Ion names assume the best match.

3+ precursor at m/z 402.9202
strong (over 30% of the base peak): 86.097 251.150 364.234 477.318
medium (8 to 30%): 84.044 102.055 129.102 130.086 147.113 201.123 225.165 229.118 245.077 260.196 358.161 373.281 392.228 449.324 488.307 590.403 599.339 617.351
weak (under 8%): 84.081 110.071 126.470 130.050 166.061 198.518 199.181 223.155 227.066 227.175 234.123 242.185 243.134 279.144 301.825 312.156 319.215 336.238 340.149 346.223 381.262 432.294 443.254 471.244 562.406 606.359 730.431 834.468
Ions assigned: y1 at 147.11; y2 at 260.20; y3 at 373.28; y4 at 488.31; y5 at 617.35; y6 at 730.43; b2 at 251.15; b3 at 364.23; b4 at 477.32; b5 at 590.40; b7 at 834.47; y1-H2O at 129.10; y1-NH3 at 130.09; y2-H2O at 242.19; y5-H2O at 599.34; b3-H2O at 346.22; a2 at 223.16; a3 at 336.24; a4 at 449.32; a5 at 562.41; internal II-CO at 199.18; internal DI-CO at 201.12; internal ED-H2O at 227.07; internal II at 227.18; internal DI at 229.12; internal LE at 243.13; internal ED at 245.08; internal LED-H2O at 340.15; internal LED at 358.16; internal ILED at 471.24; Imm-E-H2O at 84.04; Imm-K-NH3 at 84.08; Imm-L/I at 86.10; Imm-E at 102.06; Imm-H at 110.07
Proposed sequence: LHIILEDIIK
Probability correct: 99%
Mods: none
Error: +0.3 ppm
Backbone bonds with an ion: 8 of 9
Protein: PPM-type phosphatase domain-containing protein (SMACR_12795, A0A8S8ZX56)
Protein positions: 249-258
Precursor neutral mass: 1205.739 Da
Residues whose order the peaks leave open: L1-H2

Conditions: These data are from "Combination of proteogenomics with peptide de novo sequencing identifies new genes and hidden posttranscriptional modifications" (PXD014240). Species: Sordaria macrospora. Experimental condition: strain: R19027 (wild type); genotype: wild type; genome: PRJNA391581; material: mycelium; time: 7 days; medium: BMM liquid medium; method: trypsin digestion, pH 8. The sample was digested using trypsin.